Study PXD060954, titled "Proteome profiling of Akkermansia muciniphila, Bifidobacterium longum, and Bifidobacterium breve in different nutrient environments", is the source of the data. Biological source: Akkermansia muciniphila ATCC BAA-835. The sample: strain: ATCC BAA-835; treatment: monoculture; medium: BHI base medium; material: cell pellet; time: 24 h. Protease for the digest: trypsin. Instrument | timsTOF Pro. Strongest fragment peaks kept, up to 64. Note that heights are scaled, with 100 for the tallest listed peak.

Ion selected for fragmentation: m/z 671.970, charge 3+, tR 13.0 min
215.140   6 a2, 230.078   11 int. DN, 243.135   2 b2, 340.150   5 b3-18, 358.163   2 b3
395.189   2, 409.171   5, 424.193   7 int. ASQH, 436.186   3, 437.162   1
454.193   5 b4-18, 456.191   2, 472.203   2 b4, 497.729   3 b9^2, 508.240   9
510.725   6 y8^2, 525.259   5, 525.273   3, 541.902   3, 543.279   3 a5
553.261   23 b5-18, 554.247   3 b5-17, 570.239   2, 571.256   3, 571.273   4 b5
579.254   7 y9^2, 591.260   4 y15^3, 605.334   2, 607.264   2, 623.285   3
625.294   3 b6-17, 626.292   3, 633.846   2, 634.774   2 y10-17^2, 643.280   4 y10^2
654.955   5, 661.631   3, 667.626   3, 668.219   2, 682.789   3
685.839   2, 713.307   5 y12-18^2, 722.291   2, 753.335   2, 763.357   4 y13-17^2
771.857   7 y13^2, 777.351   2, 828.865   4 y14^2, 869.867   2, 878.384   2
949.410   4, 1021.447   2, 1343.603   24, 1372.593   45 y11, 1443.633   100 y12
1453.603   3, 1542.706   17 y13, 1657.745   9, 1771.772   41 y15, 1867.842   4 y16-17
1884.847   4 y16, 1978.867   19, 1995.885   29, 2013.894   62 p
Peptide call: ELDNVASQHPDIC(cam)EQMK
Reliability: confident
Mods: carbamidomethylation on C13; Formula: C82H132N24O31S2; Calculated monoisotopic mass: 2012.8932 Da; Organism: Akkermansia muciniphila; Stretches of unproven order: P10-K17